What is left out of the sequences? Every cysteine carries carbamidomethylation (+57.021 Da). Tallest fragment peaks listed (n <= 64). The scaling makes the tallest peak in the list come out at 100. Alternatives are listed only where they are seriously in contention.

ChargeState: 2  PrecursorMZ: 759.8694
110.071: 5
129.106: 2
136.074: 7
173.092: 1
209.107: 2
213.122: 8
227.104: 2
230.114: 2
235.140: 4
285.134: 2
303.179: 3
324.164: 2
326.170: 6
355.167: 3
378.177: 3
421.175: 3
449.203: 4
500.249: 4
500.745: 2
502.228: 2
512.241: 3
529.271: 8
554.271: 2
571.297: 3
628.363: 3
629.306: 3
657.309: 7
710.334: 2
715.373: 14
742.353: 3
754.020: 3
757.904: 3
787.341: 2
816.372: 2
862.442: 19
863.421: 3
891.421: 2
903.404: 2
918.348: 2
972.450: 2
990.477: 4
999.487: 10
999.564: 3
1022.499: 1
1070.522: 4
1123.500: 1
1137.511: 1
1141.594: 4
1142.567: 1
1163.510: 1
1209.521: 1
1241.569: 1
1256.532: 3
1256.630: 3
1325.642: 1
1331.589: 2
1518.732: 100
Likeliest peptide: YVDAAHFSVPEGAR (firm)
PTMs: none; Monoisotopic mass: 1517.7263 Da; Precursor error: -1.3 ppm; Explained intensity: 73%; Bonds covered: 7 of 13; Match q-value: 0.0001
Explained peaks:
303.179	y3
529.271	y5
715.373	y7
862.442	y8
999.487	y9
500.249	y9 2+
1070.522	y10
1141.594	y11
571.297	y11 2+
449.203	b4
657.309	b6
990.477	b9
512.241	y5-NH3
502.228	b5-H2O
972.450	b9-H2O
235.140	a2
629.306	a6
1518.732	p
326.170	int. VPE
110.071	H immonium
136.074	Y immonium

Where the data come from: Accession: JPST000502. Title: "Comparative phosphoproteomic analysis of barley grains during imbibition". Conditions of this sample: organism: Hordeum vulgare; strain: Golden Promise; material: embryo; extract: phosphopeptide enrichment (HAMMOC, titania). The proteins underwent trypsin digestion. Instrument used: TripleTOF 5600.